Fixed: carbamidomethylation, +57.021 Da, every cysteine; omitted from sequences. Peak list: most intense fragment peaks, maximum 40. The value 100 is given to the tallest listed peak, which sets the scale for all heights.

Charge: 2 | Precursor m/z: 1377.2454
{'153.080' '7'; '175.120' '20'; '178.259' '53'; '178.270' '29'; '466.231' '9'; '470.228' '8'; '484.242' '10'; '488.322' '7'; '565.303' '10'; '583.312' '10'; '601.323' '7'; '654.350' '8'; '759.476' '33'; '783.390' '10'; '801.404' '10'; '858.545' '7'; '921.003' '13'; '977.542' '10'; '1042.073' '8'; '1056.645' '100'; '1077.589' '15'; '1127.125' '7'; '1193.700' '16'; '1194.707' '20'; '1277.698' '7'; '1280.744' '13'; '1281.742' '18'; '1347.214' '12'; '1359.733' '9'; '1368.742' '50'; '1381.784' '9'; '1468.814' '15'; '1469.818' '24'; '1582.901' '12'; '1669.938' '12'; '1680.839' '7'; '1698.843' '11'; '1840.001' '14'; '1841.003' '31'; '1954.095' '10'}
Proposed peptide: EALSTVAEIGNSLSTSHPTVGTLSLIR [highly likely]
Mods: none
Mass error: +5.6 ppm
Bonds covered: 12 of 26
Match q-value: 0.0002
Protein: Thiaminase-2/PQQC domain-containing protein (RHE_PF00103, Q2JZJ0)
Position in protein: 182-208
Organism: Rhizobium etli
Precursor neutral mass: 2752.476 Da
Ion assignments: 175.120 y1, 484.242 b5-H2O, 488.322 y4, 583.312 b6-H2O, 601.323 b6, 654.350 b7-H2O, 759.476 y7, 783.390 b8-H2O, 801.404 b8, 858.545 y8, 1056.645 y10, 1193.700 y11, 1194.707 y11 13C, 1280.744 y12, 1281.742 y12 13C, 1368.742 p-NH3++, 1381.784 y13, 1468.814 y14, 1469.818 y14 13C, 1840.001 y18

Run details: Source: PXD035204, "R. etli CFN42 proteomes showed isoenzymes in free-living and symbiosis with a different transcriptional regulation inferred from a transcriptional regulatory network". Source species: Rhizobium etli CFN 42. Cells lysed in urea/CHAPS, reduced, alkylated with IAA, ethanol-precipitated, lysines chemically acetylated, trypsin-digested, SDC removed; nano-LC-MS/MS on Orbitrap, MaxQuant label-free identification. Enzyme: trypsin. Mass spectrometer: LTQ. Fragmentation method: HCD.